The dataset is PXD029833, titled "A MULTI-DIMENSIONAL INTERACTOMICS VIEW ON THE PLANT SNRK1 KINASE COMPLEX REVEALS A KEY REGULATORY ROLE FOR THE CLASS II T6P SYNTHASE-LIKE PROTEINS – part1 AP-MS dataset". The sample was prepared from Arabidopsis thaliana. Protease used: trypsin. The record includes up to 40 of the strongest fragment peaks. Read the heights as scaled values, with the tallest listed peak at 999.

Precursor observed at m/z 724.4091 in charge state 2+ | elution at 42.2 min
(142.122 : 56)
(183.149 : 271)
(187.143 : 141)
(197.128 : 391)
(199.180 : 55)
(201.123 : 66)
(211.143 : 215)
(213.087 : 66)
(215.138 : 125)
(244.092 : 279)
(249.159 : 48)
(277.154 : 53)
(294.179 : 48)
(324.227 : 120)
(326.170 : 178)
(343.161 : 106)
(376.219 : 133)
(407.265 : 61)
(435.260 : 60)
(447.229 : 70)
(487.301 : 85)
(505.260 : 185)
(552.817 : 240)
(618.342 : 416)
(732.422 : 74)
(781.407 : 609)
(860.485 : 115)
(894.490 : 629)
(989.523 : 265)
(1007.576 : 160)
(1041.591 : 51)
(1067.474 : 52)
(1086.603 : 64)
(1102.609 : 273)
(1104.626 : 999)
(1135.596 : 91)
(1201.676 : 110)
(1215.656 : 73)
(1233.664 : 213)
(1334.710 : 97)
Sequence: ITEPIIYIETQK - 99%
Modified residues: none
Molecular formula: C67H110N14O21
Calculated monoisotopic mass: 1446.7970 Da
Precursor error: +4.6 ppm
Share of listed intensity explained: 72%
Bonds covered: 9 of 11
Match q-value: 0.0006
Precursor neutral mass: 1446.804 Da
Stretches of unproven order: T10-K12
Ions assigned:
- 183.15: int. PI-CO
- 187.14: a2
- 197.13: b2-H2O
- 211.14: int. PI
- 215.14: b2
- 249.16: int. IY-CO
- 277.15: int. IY
- 324.23: int. PII
- 326.17: b3-H2O
- 376.22: y3
- 505.26: y4
- 552.82: y9 2+
- 618.34: y5
- 781.41: y6
- 894.49: y7
- 1007.58: y8
- 1104.63: y9
- 1215.66: y10-H2O
- 1233.66: y10
- 1334.71: y11